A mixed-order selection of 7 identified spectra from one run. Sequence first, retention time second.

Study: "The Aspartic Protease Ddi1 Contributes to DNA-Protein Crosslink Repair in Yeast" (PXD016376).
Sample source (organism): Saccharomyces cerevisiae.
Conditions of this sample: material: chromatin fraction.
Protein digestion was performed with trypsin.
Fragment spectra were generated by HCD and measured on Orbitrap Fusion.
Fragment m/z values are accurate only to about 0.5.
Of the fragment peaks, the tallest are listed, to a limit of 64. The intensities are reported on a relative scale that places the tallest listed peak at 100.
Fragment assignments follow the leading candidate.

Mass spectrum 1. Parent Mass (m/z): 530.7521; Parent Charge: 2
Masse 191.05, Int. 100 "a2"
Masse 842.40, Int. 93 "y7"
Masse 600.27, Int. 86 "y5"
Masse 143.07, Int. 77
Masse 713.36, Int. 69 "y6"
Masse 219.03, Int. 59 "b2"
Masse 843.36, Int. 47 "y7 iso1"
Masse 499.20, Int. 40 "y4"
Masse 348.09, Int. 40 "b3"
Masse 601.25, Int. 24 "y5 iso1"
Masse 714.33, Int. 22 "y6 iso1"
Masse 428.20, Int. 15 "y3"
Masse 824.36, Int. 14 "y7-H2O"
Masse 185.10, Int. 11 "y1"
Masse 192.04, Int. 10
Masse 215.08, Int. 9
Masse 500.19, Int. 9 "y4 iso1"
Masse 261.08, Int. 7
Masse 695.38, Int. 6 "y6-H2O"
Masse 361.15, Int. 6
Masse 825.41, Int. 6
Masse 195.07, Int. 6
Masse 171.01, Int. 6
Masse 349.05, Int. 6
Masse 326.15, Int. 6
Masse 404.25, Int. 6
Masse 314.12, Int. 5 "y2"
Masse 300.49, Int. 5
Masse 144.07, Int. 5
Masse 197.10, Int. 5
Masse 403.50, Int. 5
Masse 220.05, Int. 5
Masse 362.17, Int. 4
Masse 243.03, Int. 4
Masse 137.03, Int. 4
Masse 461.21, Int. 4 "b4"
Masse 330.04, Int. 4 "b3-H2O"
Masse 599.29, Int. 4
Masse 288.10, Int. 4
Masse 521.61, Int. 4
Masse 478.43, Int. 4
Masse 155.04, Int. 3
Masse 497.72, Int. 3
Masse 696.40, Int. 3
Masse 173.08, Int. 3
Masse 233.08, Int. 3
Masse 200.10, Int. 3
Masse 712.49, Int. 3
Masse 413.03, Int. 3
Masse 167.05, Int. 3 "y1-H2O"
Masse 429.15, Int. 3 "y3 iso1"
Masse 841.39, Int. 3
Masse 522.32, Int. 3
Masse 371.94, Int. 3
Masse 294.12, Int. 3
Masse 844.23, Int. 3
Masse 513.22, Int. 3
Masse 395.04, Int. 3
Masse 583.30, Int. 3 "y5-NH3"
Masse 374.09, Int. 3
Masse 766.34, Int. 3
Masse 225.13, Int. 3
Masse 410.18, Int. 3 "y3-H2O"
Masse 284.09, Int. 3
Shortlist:
- SMELTANER(+10.01) (very high)
RT (min): 25.1

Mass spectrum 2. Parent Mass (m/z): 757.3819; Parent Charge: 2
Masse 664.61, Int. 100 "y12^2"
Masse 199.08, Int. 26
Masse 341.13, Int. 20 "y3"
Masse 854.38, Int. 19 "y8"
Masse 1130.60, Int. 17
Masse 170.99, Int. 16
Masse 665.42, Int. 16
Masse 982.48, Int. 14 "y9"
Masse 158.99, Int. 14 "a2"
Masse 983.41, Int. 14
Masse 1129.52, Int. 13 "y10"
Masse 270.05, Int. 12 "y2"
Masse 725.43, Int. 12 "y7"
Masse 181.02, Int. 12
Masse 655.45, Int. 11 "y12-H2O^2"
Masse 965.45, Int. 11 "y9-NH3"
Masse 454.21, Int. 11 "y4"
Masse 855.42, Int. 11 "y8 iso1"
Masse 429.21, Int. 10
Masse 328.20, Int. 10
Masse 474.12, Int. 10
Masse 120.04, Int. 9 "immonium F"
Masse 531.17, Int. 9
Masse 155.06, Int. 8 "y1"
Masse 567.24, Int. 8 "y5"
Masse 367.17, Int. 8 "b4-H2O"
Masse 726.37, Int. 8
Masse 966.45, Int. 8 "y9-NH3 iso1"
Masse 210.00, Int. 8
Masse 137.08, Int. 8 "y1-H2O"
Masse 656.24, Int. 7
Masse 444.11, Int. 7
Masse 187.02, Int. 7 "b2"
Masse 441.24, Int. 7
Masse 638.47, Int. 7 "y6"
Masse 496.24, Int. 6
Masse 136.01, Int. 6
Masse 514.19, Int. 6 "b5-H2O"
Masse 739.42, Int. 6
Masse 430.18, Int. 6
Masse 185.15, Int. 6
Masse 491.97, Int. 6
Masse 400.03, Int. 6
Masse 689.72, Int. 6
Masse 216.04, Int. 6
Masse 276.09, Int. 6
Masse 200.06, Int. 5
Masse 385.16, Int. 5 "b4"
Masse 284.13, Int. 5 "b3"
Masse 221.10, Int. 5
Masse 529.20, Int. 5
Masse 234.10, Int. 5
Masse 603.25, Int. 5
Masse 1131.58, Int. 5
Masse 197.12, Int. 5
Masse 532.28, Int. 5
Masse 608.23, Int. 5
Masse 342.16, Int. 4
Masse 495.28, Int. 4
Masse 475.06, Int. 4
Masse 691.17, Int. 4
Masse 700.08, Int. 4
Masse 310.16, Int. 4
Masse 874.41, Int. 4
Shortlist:
- DAPTFQESALIADK(+8.01) (very high)
RT (min): 50.8

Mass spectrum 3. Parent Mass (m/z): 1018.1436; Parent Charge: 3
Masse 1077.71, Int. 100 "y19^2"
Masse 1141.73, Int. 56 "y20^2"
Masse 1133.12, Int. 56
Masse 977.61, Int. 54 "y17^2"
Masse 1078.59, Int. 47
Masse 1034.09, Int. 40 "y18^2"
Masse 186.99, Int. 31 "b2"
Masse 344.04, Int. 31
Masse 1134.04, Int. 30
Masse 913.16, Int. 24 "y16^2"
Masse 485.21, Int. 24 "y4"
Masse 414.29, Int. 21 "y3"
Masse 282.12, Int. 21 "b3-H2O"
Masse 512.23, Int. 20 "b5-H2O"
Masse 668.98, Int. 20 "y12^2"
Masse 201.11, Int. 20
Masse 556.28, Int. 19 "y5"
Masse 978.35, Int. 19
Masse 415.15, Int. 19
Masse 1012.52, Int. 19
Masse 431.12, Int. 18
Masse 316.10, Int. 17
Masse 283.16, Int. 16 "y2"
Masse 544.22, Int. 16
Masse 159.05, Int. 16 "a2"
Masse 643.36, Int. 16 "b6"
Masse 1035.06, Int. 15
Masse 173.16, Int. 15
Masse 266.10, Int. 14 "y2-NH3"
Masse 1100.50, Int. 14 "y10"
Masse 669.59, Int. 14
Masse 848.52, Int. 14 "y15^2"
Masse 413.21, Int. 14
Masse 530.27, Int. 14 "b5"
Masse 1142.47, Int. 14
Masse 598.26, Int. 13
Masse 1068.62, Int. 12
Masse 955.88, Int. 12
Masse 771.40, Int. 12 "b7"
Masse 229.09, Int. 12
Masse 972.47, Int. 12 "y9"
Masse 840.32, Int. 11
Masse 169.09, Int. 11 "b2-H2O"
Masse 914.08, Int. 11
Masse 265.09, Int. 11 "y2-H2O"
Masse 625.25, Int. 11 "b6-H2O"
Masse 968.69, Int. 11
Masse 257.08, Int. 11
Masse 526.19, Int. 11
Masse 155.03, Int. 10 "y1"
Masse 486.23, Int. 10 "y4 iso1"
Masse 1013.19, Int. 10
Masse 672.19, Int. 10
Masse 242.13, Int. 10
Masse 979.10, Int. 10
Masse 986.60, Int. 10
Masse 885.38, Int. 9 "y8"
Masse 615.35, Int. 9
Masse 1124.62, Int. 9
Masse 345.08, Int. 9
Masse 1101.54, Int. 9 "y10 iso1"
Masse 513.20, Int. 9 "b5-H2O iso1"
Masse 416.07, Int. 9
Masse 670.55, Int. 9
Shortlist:
- VSLDDLQQSIEEDEDHVQSTDIAAMQK(+8.01) (very high)
RT (min): 62.6

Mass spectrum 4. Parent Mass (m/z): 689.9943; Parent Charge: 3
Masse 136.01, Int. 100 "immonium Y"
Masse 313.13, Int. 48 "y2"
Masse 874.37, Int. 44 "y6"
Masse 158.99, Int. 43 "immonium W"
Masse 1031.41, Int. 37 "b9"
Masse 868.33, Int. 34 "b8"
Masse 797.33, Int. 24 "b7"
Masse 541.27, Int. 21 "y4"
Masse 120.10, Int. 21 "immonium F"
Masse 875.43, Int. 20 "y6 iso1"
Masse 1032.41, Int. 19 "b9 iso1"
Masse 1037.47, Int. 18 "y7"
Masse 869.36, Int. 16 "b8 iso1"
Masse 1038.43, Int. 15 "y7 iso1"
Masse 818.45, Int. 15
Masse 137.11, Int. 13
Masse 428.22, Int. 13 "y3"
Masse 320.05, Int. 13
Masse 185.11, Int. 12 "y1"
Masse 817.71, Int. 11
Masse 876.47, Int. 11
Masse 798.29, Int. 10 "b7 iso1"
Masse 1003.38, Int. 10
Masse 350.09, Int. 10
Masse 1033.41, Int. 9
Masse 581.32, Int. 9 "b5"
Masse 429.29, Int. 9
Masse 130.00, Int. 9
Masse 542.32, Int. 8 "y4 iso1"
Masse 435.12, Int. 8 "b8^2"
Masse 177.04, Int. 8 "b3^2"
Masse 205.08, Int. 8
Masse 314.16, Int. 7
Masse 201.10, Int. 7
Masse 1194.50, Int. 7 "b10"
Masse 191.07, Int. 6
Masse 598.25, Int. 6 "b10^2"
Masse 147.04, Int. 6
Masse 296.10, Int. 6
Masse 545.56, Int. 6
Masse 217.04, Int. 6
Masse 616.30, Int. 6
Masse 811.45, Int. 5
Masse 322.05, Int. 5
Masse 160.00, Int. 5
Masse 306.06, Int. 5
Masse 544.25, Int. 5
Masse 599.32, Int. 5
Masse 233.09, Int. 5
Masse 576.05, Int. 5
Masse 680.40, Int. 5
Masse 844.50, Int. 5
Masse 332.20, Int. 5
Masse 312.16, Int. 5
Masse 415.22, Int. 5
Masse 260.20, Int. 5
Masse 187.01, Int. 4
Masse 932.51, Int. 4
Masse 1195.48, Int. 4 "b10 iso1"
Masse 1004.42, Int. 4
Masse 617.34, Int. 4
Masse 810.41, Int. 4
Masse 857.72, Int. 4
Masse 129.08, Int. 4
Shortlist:
- R(+10.01)EGIDTDAYYWFIDQR(+10.01) (very high)
RT (min): 60.5

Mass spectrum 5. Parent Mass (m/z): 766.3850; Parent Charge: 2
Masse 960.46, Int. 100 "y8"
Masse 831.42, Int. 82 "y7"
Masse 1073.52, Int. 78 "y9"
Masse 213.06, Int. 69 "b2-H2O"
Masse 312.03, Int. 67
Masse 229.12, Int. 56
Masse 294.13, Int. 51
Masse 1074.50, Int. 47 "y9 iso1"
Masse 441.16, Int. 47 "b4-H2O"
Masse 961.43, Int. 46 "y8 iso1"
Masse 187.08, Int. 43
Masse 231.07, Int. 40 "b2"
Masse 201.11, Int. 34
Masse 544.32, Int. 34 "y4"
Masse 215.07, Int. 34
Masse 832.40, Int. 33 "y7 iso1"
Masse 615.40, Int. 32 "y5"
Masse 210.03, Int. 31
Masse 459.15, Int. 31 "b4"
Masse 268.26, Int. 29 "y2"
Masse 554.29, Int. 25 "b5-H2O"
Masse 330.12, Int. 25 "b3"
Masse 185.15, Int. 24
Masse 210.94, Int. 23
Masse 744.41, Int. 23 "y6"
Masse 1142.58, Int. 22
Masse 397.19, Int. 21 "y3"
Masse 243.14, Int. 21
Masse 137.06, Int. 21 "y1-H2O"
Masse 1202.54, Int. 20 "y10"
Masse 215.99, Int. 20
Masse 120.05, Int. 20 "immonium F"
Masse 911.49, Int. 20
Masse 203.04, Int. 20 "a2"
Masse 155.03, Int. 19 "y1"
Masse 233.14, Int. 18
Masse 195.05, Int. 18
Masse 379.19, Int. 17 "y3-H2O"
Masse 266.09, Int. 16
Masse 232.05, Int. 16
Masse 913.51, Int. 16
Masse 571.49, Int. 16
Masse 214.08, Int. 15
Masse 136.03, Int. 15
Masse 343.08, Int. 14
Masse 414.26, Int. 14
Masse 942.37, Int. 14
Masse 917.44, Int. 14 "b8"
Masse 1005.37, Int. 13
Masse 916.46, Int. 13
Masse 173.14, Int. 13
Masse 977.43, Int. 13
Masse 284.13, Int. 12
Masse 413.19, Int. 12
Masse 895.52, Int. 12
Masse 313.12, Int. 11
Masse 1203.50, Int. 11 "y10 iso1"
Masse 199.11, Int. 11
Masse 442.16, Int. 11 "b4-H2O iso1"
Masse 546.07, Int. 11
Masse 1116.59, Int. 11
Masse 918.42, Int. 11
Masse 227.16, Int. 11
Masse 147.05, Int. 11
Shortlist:
- ETVELESEAFELK(+8.01) (very high)
RT (min): 53.8

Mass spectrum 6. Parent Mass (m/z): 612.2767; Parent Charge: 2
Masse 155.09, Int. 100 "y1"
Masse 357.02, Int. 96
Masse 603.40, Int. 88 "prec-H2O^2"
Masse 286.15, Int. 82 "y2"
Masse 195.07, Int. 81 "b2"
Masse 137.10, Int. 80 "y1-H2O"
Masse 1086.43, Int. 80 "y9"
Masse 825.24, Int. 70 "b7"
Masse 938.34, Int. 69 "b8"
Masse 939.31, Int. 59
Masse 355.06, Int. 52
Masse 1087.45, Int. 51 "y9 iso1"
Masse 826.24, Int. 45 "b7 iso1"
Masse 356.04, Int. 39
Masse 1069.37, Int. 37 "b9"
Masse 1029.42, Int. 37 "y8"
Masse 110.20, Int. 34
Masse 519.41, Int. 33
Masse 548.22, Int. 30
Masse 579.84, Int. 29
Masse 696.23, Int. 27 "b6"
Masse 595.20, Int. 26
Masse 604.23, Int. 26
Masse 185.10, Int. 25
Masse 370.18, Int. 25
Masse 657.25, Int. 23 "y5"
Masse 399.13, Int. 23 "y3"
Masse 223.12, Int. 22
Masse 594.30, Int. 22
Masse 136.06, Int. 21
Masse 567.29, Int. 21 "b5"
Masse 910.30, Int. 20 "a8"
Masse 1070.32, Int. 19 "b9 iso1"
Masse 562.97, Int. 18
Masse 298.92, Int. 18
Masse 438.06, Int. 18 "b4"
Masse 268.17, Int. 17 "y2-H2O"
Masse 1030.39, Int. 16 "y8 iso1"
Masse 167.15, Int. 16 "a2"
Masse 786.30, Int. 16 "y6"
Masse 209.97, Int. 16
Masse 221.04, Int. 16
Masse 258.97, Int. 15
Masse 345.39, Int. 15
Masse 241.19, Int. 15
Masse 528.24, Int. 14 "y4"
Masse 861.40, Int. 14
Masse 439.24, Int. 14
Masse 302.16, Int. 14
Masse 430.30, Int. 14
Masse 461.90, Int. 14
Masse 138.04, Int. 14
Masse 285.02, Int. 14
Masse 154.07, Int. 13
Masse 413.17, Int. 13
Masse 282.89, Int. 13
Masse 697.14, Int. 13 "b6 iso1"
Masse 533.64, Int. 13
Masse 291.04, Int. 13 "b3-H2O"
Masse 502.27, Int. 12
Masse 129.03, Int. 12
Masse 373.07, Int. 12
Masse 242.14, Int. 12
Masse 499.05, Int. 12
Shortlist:
- HGNEEEELMK(+8.01) (very high)
RT (min): 19.7

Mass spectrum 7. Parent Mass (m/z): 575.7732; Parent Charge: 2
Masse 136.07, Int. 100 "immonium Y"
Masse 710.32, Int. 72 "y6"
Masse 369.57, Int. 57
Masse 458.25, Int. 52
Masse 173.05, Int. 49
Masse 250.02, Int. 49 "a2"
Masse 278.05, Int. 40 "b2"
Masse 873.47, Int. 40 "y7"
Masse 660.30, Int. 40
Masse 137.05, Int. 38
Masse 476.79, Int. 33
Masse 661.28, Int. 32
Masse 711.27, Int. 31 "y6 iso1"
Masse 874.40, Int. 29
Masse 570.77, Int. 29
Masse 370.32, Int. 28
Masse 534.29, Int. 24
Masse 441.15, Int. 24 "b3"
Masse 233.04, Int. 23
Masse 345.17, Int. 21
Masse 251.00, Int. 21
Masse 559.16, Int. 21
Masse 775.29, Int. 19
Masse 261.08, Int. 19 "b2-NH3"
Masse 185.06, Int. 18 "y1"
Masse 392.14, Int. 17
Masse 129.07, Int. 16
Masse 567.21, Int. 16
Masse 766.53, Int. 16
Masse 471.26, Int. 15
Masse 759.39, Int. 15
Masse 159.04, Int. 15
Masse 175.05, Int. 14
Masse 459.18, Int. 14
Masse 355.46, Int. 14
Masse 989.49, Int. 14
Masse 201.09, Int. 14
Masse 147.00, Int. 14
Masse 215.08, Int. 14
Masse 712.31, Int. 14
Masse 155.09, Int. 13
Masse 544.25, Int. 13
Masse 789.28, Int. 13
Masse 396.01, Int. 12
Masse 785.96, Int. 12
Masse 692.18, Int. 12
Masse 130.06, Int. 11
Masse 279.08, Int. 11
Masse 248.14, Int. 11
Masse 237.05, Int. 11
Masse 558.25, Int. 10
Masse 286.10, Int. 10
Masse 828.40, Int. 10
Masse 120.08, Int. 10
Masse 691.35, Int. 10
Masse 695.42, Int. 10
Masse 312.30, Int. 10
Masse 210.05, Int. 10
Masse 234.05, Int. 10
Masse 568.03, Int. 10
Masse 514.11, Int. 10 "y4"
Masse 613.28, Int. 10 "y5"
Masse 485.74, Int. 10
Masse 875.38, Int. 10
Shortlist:
- NYYPVEEAR(+10.01) (very high)
RT (min): 31.2